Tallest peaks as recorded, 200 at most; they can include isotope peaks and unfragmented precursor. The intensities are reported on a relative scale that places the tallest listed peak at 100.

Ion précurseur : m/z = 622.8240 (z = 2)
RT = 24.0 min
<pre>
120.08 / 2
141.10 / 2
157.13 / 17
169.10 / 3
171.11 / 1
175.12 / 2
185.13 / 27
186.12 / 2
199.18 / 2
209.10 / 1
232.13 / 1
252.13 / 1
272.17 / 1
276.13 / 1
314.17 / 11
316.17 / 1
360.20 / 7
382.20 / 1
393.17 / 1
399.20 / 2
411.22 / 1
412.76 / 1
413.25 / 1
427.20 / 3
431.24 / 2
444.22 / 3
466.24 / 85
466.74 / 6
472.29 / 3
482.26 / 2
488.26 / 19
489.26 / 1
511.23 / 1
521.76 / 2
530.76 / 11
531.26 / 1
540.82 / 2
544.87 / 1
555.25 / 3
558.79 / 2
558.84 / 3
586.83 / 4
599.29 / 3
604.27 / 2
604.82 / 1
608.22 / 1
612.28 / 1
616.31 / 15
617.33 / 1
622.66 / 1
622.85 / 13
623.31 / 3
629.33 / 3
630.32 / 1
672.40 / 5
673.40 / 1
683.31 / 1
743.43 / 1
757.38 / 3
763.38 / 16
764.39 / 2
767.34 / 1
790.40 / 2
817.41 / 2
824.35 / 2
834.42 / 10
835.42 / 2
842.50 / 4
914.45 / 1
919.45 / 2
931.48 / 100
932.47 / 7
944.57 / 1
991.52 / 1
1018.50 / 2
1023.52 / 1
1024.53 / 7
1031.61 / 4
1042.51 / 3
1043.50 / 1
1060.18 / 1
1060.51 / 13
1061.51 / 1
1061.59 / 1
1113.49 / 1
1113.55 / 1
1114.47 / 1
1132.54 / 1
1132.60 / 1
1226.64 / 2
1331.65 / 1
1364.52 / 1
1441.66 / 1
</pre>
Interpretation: ALEPAFQGAGQR (0.99)
Calculated monoisotopic mass: 1243.6309 Da
Share of listed intensity explained: 79%
Cleavages seen: 9 of 11
Order not fixed by the main ion series: A1-L2, G10-Q11
Peak annotations:
y1 +R: 175.12
y3 +GQ: 360.20
y4 +A: 431.24
y5 +G: 488.26
y6 +Q: 616.31
y7 +F: 763.38
y7++: 382.20
y8 +A: 834.42
y9 +P: 931.48
y9++: 466.24
y10 +E: 1060.51
y10++: 530.76
b2 +AL: 185.13
b3 +E: 314.17
b4 +P: 411.22
b5 +A: 482.26
b6 +F: 629.33
b7 +Q: 757.38
y6-NH3: 599.29
y8-NH3: 817.41
y9-NH3: 914.45
y10-H2O: 1042.51
y10-NH3: 1043.50
y10-H2O++: 521.76
a2: 157.13
internal PA-CO: 141.10
internal PA: 169.10
internal PAF: 316.17
internal PAFQ: 444.22
imm(F): 120.08
y9++ iso1: 466.74
y5 iso1: 489.26
y10++ iso1: 531.26
y8 iso1: 835.42
y9 iso1: 932.47
y10 iso1: 1061.51

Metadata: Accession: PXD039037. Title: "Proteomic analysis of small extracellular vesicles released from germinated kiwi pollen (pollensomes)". Sample organism: Actinidia chinensis. Extracellular vesicles (pollensomes) were isolated from the medium of kiwi pollen germinated in vitro and profiled by proteomics. The aim was to characterise the vesicle proteome and its markers such as ALIX homolog. Digest: trypsin. Measurements were performed with TripleTOF 6600 as the instrument.